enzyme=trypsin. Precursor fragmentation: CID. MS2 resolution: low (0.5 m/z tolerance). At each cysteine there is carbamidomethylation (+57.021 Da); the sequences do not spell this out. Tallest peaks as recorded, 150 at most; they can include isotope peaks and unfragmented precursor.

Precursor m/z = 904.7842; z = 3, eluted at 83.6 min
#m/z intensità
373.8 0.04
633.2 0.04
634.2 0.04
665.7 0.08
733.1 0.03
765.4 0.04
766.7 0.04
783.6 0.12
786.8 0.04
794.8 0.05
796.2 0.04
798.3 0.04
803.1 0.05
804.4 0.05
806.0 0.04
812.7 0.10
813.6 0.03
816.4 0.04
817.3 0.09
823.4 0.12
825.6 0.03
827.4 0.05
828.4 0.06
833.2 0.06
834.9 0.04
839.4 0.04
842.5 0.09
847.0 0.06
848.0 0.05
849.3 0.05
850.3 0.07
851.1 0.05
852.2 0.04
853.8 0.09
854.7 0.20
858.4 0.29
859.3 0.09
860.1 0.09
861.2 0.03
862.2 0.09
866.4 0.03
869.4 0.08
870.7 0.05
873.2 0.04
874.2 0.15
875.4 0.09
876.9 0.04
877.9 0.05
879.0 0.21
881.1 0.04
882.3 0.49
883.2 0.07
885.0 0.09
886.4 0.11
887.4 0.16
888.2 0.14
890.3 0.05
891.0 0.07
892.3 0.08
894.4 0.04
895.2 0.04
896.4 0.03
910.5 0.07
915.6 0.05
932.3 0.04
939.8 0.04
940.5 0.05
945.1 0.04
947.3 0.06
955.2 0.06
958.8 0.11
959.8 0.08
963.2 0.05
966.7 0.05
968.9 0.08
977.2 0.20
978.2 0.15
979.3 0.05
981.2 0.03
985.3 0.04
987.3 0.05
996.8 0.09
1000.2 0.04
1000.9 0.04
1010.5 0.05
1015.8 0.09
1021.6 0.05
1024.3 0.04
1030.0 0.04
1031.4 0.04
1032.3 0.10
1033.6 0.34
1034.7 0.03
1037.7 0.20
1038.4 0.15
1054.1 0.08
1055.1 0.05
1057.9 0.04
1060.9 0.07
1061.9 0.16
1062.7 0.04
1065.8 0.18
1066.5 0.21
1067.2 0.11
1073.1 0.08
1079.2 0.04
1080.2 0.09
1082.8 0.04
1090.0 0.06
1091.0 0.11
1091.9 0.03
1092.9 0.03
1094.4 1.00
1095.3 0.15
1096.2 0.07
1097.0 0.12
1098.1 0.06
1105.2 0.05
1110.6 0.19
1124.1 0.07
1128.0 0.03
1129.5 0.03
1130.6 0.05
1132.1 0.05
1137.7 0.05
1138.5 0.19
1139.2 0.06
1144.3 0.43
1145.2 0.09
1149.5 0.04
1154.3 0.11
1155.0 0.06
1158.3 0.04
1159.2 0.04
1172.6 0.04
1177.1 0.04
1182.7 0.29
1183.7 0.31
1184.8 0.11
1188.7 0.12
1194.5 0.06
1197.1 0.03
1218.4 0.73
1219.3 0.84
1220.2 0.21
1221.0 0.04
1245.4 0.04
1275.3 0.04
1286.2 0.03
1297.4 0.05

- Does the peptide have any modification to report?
  No, nothing to report.

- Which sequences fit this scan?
    YLAGDEFSLADLSHLPNSMYLVTR: 0.99

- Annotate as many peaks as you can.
  817.3: b(15)++
823.4: y(14)++
869.4: y(7)
1097.0: y(19)++
1182.7: b(11)
1218.4: y(22)++
1219.3: b(22)++